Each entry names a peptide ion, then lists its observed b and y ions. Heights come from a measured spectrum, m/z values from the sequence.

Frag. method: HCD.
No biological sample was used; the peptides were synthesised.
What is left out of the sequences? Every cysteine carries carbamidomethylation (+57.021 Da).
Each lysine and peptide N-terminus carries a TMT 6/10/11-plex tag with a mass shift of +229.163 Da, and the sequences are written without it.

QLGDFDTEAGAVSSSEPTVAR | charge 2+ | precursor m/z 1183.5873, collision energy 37
175.119	44	y1
246.156	6	y2
358.229	100	b1
471.313	30	b2
528.334	14	b3
543.325	88	y5
643.361	72	b4
672.367	9	y6
759.400	7	y7
790.430	12	b5
846.432	11	y8
905.457	49	b6
933.464	13	y9
1006.504	11	b7
1032.532	9	y10
1103.569	6	y11
1135.547	20	b8
1160.591	17	y12
1206.584	8	b9
1231.628	24	y13
1263.605	13	b10
1334.643	12	b11
1360.670	10	y14
1433.711	5	b12
1461.718	44	y15
1576.745	6	y16
1723.813	9	y17

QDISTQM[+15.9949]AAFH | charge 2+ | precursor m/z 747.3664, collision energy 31
156.077	100	y1
303.145	30	y2
358.229	5	b1
374.182	8	y3
445.219	5	y4
473.256	12	b2
586.340	11	b3
673.372	9	b4
774.419	6	b5
902.478	9	b6
1120.551	2	b8
1191.588	4	b9
1338.656	2	b10

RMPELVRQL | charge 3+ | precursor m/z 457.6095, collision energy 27
132.102	17	y1
193.639	42	b1^2+
259.160	42	b2^2+
260.160	17	y2
372.207	100	b4^2+
386.271	17	b1
416.262	42	y3
427.758	17	y7^2+
428.749	42	b5^2+
478.283	83	b6^2+
515.330	83	y4
556.334	67	b7^2+
628.414	100	y5
757.457	17	y6
854.509	50	y7

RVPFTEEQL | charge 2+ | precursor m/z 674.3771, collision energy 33
132.102	8	y1
260.160	8	y2
365.234	4	b4^2+
386.271	14	b1
389.203	2	y3
415.758	6	b5^2+
480.279	31	b6^2+
485.340	13	b2
544.801	69	b7^2+
608.830	100	b8^2+
729.461	4	b4
830.509	4	b5
863.415	4	y7
959.551	10	b6
1088.594	17	b7
1216.652	3	b8

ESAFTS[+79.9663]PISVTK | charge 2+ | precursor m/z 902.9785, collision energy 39
359.213	64	b1
376.276	100	y1
446.245	73	b2
477.323	72	y2
517.282	95	b3
576.392	26	y3
663.424	50	y4
664.350	46	b4
765.398	15	b5
776.508	5	y5
873.561	36	y6

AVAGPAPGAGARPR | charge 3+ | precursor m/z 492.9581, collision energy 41
175.119	5	y1
272.172	8	y2
278.669	1	y5^2+
301.207	16	b1
314.188	2	y6^2+
342.699	2	y7^2+
391.225	34	y8^2+
400.276	22	b2
426.744	1	y9^2+
471.313	20	b3
475.270	2	y10^2+
503.781	4	y11^2+
528.334	100	b4
539.299	9	y12^2+
556.331	4	y5
588.833	2	y13^2+
627.369	4	y6
684.390	11	y7
696.424	14	b6
781.443	18	y8
852.480	3	y9
949.533	2	y10
1006.554	2	y11
1077.591	1	y12

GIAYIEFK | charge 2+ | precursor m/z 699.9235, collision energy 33
287.192	62	b1
376.276	65	y1
400.276	100	b2
471.313	80	b3
523.344	63	y2
634.376	62	b4
652.387	48	y3
747.460	31	b5
765.471	29	y4
876.503	33	b6
928.534	25	y5
999.571	30	y6
1023.571	10	b7
1112.655	5	y7